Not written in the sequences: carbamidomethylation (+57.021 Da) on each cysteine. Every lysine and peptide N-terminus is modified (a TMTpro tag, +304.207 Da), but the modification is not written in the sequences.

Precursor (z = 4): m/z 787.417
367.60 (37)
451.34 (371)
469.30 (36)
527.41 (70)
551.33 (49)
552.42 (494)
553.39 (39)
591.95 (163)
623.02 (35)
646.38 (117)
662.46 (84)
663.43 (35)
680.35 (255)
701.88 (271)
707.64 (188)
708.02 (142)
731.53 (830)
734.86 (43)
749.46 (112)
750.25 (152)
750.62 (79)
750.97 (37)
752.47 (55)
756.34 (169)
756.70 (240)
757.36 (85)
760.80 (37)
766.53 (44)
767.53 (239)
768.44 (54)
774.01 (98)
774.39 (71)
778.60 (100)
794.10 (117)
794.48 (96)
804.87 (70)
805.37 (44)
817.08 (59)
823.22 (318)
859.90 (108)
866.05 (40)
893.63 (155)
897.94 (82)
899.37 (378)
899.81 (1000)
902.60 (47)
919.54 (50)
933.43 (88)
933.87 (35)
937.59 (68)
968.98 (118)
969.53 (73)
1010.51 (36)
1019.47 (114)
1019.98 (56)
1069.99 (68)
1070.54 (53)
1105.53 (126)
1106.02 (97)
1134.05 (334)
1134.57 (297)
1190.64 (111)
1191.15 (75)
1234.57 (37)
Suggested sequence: TGRDGYVEPSEIGEAATTAGLSQTK
Probability correct: 0.99
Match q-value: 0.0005; Source protein: DUF3052 domain-containing protein (KY5_2446c, A0A291Q7R5); Taxon: Streptomyces formicae; Neutral mass: 3145.639 Da; Order not fixed by the main ion series: T1-V7, P9-I12, G13-E14
Peak identities: y1 +K 451.34; y2 +T 552.42; y3 +Q 680.35; y4 +S 767.53; b7^2 527.41; b8^2 +E 591.95; b12^2 804.87; b14^2 +GE 897.94; b15^2 +A 933.43; b16^2 +A 968.98; b17^2 +T 1019.47; b18^2 +T 1069.99; b19^2 +A 1105.53; b20^2 +G 1134.05; b21^2 +L 1190.64; y3-H2O 662.46; y4-H2O 749.46; y6-H2O 919.54; b5-NH3 774.39; y2 13C 553.39; y4 13C 768.44

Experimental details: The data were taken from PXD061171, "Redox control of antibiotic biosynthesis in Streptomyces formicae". The sample comes from Streptomyces formicae. The sample: material: whole-cell biomass; medium: SFM agar; time: 5 days growth. The digest was prepared with trypsin. How were the spectra acquired? On Orbitrap Eclipse, using CID. Fragment m/z values are accurate only to about 0.5.